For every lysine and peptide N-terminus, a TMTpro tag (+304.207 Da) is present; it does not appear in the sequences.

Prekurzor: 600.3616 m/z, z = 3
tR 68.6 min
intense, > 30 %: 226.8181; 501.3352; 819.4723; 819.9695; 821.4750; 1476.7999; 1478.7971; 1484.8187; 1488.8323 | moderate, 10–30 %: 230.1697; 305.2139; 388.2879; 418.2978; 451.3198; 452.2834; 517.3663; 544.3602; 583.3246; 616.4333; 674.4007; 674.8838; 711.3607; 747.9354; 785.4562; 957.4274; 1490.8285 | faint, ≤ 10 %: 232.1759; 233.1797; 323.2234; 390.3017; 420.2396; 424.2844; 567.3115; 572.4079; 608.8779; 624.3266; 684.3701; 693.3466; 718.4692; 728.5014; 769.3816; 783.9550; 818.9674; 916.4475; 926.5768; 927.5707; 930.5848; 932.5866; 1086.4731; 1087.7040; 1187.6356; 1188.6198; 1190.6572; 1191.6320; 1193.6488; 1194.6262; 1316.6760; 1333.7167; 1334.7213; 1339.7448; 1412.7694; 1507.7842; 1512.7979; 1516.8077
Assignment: FMEGFKK
Assignment confidence: highly likely
Close rivals: none found
Modified residues: only the fixed ones; Formula: C66[13C]21H138N12[15N]6O19S; Monoisotopic mass: 1798.0633 Da; Precursor error: -0.2 ppm; Matched intensity: 16%; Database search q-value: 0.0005; From protein: Small ribosomal subunit protein bS6 (rpsF, Q6MRP3); Protein positions: 108-114; Precursor neutral mass: 1798.063 Da; Residues whose order the peaks leave open: none
Assigned peaks:
mz,ion
305.2139,intact tag
424.2844,a1
451.3198,y1
452.2834,b1
544.3602,y4^2
583.3246,b2
608.8779,y5^2
674.4007,y6^2
674.8838,b6^2
684.3701,a3
769.3816,b4
916.4475,b5
1087.7040,y4

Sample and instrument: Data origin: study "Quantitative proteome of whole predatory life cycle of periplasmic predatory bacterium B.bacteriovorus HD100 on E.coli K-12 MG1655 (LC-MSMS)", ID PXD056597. The sample under study is from Bdellovibrio bacteriovorus HD100. Proteins were proteolysed with trypsin. Instrument of acquisition: Orbitrap Fusion Lumos.